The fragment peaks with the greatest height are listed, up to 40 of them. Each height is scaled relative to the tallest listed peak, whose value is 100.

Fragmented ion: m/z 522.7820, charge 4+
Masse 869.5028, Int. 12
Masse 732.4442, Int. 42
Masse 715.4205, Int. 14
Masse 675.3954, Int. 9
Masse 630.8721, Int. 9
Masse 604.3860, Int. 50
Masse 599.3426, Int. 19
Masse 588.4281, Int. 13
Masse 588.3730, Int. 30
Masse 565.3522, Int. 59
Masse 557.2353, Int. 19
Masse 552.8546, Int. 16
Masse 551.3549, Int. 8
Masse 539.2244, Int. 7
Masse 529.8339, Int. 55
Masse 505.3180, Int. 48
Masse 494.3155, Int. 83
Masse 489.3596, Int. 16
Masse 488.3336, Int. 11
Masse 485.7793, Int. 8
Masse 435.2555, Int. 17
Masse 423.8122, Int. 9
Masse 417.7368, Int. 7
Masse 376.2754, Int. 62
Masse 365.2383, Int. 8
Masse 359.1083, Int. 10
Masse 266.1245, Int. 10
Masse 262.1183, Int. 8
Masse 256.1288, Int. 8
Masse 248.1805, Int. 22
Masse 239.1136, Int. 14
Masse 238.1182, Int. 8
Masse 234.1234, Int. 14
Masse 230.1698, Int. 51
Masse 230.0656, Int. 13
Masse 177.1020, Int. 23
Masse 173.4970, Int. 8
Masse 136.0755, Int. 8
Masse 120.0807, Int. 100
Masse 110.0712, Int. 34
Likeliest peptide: NFGPTGIGFGGLTHQVEK[TMT6plex] 90%
Elemental formula: C92[13C]4H147N24[15N]O27; Calculated monoisotopic mass: 2087.1003 Da; Precursor mass error: -0.7 ppm; Explained intensity: 56%; Backbone bonds with an ion: 8 of 17; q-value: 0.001; From protein: Cysteine and glycine rich protein 3 (CSRP3, F6Q6A7); Species: Sus scrofa; Precursor neutral mass: 2087.099 Da; Order not fixed by the main ion series: N1-F2, G3-F9, G10-L12
Annotated peaks:
Masse 869.5028, Int. 12 <y(5)>
Masse 732.4442, Int. 42 <y(4)>
Masse 715.4205, Int. 14 <y(4)-NH3>
Masse 675.3954, Int. 9 <?>
Masse 630.8721, Int. 9 <?>
Masse 604.3860, Int. 50 <y(3)>
Masse 599.3426, Int. 19 <y(9)++>
Masse 588.4281, Int. 13 <?>
Masse 588.3730, Int. 30 <?>
Masse 565.3522, Int. 59 <?>
Masse 557.2353, Int. 19 <b(6)-NH3>
Masse 552.8546, Int. 16 <?>
Masse 551.3549, Int. 8 <?>
Masse 539.2244, Int. 7 <?>
Masse 529.8339, Int. 55 <?>
Masse 505.3180, Int. 48 <y(2)>
Masse 494.3155, Int. 83 <?>
Masse 489.3596, Int. 16 <?>
Masse 488.3336, Int. 11 <?>
Masse 485.7793, Int. 8 <y(6)++>
Masse 435.2555, Int. 17 <y(5)++>
Masse 423.8122, Int. 9 <?>
Masse 417.7368, Int. 7 <?>
Masse 376.2754, Int. 62 <y(1)>
Masse 365.2383, Int. 8 <?>
Masse 359.1083, Int. 10 <?>
Masse 266.1245, Int. 10 <internal HQ>
Masse 262.1183, Int. 8 <b(2)>
Masse 256.1288, Int. 8 <internal GPT>
Masse 248.1805, Int. 22 <?>
Masse 239.1136, Int. 14 <internal TH>
Masse 238.1182, Int. 8 <internal GPT-H2O>
Masse 234.1234, Int. 14 <a(2)>
Masse 230.1698, Int. 51 <tag ion>
Masse 230.0656, Int. 13 <?>
Masse 177.1020, Int. 23 <?>
Masse 173.4970, Int. 8 <?>
Masse 136.0755, Int. 8 <?>
Masse 120.0807, Int. 100 <imm. F>
Masse 110.0712, Int. 34 <imm. H>

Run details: The sample was obtained from Sus scrofa domesticus. Sample details: strain: Large White; material: myocardial tissue. Protein digestion was performed with trypsin. The measurements used Orbitrap Fusion as the mass spectrometer and HCD for fragmentation.